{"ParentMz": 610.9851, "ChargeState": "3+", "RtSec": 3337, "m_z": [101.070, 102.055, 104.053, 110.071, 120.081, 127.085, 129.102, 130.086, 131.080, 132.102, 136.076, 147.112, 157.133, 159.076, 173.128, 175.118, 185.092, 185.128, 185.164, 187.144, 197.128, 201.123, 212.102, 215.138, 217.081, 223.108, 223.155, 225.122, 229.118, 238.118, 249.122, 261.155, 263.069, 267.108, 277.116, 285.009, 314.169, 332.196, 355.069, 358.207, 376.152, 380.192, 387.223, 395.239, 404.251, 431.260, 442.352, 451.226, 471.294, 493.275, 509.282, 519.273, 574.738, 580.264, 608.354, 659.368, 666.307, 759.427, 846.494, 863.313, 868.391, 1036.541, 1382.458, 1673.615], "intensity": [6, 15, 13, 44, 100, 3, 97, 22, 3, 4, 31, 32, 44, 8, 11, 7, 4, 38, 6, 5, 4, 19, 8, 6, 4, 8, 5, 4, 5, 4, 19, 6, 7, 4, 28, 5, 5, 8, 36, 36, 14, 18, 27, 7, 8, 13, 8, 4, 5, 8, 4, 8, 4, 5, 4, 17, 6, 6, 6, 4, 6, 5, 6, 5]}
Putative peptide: KSYTDAMAILEHIPNK (prob. 90%)
Modifications: none; Mass error: -0.6 ppm; Explained intensity: 38%; From protein: Large ribosomal subunit protein uL22 (rplV, A0AA87NNP3); Residues: 34-49; Neutral mass: 1829.933 Da
Explained peaks: y1-H2O 129.10, H immonium 110.07, y3 358.21, y1 147.11, Y immonium 136.08, y1-NH3 130.09, internal LEH 380.19, E immonium 102.06, M immonium 104.05, internal ILEH 493.28, y2 261.16, b8 868.39, b6 666.31, y4 471.29, y9-NH3²⁺ 509.28, y5 608.35, y2²⁺ 131.08

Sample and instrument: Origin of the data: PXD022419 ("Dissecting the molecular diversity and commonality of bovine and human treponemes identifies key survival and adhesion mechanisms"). Conditions of this sample: material: cell pellet. Cleaved with trypsin. Acquired on Q Exactive.